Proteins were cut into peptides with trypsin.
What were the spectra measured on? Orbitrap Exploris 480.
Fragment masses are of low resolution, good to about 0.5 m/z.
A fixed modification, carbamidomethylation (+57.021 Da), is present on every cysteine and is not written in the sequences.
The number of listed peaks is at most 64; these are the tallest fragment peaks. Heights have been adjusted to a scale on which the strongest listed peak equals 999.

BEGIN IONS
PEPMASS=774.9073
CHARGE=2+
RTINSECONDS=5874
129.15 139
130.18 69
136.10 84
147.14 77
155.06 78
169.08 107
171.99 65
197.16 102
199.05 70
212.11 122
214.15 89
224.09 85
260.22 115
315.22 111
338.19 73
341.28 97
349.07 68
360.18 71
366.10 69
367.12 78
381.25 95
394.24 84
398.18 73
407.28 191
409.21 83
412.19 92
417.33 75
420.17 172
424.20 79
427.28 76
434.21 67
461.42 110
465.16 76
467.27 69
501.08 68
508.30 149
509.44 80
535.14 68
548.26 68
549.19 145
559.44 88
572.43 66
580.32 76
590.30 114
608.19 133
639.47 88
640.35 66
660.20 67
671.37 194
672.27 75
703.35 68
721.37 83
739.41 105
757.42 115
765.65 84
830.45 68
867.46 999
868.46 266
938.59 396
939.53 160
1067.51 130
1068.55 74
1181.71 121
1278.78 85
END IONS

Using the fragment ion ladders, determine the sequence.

Precursor (2+) at m/z 774.9073: neutral mass 1547.800 Da.

y ladder as read from the C-terminus, with water plus a proton (19.018) as the base:
y1 147.14: +128.12 = K/Q
y2 260.22: +113.08 = L/I
y3 407.28: +147.06 = F
y4 508.30: +101.02 = T
y5 671.37: +163.07 = Y
y7 867.46: +196.09 = a gap, perhaps P + V
y8 938.59: +71.13 = A
y9 1067.51: +128.92 = E
y10 1181.71: +114.20 = N
y11 1278.78: +97.07 = P
How far from the last y ion to MH+? 270.03 = a gap, perhaps N + R

That gives <gap 270.03>PNEA<gap 196.09>YTFL(K/Q); these steps do not settle the rest. Any L could be I.

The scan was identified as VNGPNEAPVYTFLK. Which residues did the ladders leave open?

Gap 270.03 -> VNG (270.133)
Gap 196.09 -> PV (196.121)
Calculated mass 1547.798 Da; observed 1547.800 Da.

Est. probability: 0.99
Marked peaks: 129.15 [y1-18] | 136.10 [Imm-Y] | 147.14 [y1] | 197.16 [b2-17] | 214.15 [b2] | 260.22 [y2] | 407.28 [y3] | 434.21 [y7(2+)] | 465.16 [b5-17] | 508.30 [y4] | 671.37 [y5] | 672.27 [y5 13C] | 867.46 [y7] | 868.46 [y7 13C] | 938.59 [y8] | 939.53 [y8 13C] | 1067.51 [y9] | 1068.55 [y9 13C] | 1181.71 [y10] | 1278.78 [y11]